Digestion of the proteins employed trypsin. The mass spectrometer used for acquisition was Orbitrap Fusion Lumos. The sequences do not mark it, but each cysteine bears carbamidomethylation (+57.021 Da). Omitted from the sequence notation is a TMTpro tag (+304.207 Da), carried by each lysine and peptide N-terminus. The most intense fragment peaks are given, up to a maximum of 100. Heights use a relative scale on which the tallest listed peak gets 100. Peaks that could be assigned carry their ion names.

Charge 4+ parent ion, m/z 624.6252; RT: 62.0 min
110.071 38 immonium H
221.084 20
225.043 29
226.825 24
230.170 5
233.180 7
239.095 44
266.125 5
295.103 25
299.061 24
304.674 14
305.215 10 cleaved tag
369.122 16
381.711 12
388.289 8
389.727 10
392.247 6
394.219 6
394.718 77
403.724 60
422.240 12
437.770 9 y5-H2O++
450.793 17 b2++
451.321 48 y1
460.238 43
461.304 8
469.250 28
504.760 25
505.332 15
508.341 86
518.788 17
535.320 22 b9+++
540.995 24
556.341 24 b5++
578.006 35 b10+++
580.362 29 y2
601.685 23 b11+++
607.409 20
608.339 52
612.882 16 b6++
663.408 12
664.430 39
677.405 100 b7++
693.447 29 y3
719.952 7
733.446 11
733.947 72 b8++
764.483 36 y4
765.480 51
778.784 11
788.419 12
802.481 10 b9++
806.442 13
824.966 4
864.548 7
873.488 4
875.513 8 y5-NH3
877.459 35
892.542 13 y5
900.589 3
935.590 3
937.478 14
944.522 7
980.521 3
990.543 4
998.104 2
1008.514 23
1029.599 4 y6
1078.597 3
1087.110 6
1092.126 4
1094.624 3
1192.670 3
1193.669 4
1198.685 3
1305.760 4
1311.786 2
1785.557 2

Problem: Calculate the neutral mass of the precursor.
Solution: It is 2494.472 Da, since (m/z − 1.00728) × 4 gives that value.

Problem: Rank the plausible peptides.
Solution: KYPGGIELHQALEK - 0.99
Likely interfering peptide: VGM[+15.9949]PTMAVTGVGK, 3+, precursor 624.69. Ions: b2 461.30 | y2 508.34 | y3 607.41 | b3 608.34 | y4 664.43 | y5 765.48 | b5 806.44 | y6 864.55 | y7 935.59 | b6 937.48 | b7 1008.51